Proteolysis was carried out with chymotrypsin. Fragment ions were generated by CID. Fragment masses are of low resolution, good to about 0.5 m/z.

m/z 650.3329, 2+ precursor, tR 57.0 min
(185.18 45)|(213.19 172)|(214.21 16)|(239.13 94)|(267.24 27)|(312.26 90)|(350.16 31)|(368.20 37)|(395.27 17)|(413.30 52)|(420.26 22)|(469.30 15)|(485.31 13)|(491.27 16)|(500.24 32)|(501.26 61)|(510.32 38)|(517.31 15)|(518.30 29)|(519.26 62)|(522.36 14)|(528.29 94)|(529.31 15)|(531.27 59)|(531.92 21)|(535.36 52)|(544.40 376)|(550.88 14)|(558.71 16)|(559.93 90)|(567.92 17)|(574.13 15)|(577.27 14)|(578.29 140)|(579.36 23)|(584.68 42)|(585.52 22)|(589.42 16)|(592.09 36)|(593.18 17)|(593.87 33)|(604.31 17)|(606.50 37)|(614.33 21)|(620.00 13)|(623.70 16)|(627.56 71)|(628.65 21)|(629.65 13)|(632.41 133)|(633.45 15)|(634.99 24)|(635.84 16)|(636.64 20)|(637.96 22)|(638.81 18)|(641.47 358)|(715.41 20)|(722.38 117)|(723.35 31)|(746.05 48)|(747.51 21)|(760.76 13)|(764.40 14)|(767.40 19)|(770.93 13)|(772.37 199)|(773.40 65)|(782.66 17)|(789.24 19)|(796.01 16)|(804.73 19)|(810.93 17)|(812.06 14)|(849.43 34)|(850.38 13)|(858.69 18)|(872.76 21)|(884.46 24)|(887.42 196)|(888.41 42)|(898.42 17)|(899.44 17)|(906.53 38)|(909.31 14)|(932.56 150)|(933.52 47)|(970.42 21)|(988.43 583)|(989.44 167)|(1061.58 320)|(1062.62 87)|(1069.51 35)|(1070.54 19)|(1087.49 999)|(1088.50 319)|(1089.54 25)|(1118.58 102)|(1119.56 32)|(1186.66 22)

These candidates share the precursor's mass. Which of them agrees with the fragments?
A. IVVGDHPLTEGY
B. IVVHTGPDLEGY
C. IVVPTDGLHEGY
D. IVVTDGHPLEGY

Select D (IVVTDGHPLEGY).

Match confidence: 99%
Ions assigned:
- a2, 185.18
- b2, 213.19
- y2, 239.13
- b3, 312.26
- y3-H2O, 350.16
- y3, 368.20
- b4, 413.30
- a5, 500.24
- b5-H2O, 510.32
- b5, 528.29
- b5 isotope, 529.31
- y10++, 544.40
- b11++, 559.93
- y5, 578.29
- y5 isotope, 579.36
- y11++, 593.87
- precursor-H2O++, 641.47
- b7, 722.38
- b7 isotope, 723.35
- y7, 772.37
- y7 isotope, 773.40
- y8, 887.42
- y8 isotope, 888.41
- b9, 932.56
- b9 isotope, 933.52
- y9-H2O, 970.42
- y9, 988.43
- y9 isotope, 989.44
- b10, 1061.58
- b10 isotope, 1062.62
- y10-H2O, 1069.51
- y10-H2O isotope, 1070.54
- y10, 1087.49
- y10 isotope, 1088.50
- b11, 1118.58
- b11 isotope, 1119.56
- y11, 1186.66